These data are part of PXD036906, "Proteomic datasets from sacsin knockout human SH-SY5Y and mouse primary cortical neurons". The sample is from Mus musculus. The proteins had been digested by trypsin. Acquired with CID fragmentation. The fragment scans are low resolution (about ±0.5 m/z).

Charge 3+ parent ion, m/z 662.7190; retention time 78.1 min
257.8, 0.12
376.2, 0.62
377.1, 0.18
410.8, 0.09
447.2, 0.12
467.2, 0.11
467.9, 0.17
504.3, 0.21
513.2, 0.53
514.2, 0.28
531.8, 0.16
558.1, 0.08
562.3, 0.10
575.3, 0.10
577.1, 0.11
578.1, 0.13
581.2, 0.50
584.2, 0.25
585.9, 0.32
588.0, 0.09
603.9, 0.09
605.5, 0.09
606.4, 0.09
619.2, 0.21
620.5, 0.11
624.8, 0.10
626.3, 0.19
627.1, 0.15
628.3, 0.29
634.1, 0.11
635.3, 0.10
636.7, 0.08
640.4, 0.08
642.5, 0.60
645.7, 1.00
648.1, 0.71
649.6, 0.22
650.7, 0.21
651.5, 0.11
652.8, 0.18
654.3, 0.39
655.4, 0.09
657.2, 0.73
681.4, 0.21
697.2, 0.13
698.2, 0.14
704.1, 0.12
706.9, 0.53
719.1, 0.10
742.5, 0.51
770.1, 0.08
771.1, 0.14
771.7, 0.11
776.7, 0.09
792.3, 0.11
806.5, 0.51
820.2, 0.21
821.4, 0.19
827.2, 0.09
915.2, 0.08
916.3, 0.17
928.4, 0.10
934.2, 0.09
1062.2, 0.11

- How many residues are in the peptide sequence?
  Peptide length = 13 residues.

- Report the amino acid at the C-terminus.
  Residue: lysine (K).

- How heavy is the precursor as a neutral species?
  The value is 1985.135 Da, the product of (m/z − 1.00728) and 3.

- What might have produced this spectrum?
  [TMT6plex]-SLFQDLQVEALHK[TMT6plex]
Probability: 99%

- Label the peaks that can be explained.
  y1 at 376.2, y1 isotope at 377.1, b6^2 at 467.2, y2 at 513.2, b3 at 577.1, b8^2 at 581.2, y3 at 626.3, b9^2 at 645.7, y4 at 697.2, b5 at 820.2

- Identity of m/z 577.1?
  m/z 577.1 is labelled b3, which refers to the first 3 residues (SLF), charge 1+.

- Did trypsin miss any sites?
  No missed sites.